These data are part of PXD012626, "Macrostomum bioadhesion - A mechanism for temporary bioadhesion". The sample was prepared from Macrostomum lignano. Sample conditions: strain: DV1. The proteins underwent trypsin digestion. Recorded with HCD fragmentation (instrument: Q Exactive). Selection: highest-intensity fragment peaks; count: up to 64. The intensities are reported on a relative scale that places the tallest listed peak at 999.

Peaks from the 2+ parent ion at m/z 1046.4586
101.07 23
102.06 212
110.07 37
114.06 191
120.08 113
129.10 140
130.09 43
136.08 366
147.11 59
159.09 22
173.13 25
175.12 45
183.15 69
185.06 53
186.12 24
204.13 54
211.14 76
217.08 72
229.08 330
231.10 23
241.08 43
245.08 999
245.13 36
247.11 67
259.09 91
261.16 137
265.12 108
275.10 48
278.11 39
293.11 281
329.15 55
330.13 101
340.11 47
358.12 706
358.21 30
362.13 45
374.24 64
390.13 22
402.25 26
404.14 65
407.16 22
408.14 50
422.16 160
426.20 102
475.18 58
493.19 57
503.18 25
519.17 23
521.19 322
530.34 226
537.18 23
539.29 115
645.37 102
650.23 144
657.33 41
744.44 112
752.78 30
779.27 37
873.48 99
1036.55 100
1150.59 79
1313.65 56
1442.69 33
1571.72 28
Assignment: [Acetyl]-ADEYEEYNYEVDRLGGK
Match confidence: 99%
Mods: acetylation on the N-terminus
Molecular formula: C91H130N22O35
Precursor error: -2.0 ppm
Explained intensity: 85%
Cleavages seen: 16 of 16
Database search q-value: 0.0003
Order not fixed by the main ion series: none
Fragment ions: 102.06 [imm. E]; 114.06 [b_1]; 129.10 [y_1-H2O]; 130.09 [y_1-NH3]; 136.08 [imm. Y]; 147.11 [y_1]; 186.12 [y_2-H2O]; 204.13 [y_2]; 217.08 [int. DE-CO]; 229.08 [b_2]; 231.10 [int. EE-CO]; 241.08 [int. EE-H2O]; 245.08 [int. DE]; 259.09 [int. EE]; 261.16 [y_3]; 265.12 [int. EY-CO]; 275.10 [int. EY-H2O]; 278.11 [int. YN]; 293.11 [int. EY]; 330.13 [a_3]; 340.11 [b_3-H2O]; 358.12 [b_3]; 374.24 [y_4]; 390.13 [int. DEY-H2O]; 404.14 [int. EYE-H2O]; 407.16 [int. EYN]; 408.14 [int. DEY]; 422.16 [int. EYE]; 493.19 [a_4]; 503.18 [b_4-H2O]; 521.19 [b_4]; 530.34 [y_5]; 537.18 [int. DEYE]; 645.37 [y_6]; 650.23 [b_5]; 657.33 [y_11(2+)]; 744.44 [y_7]; 779.27 [b_6]; 873.48 [y_8]; 1036.55 [y_9]; 1150.59 [y_10]; 1313.65 [y_11]; 1442.69 [y_12]; 1571.72 [y_13]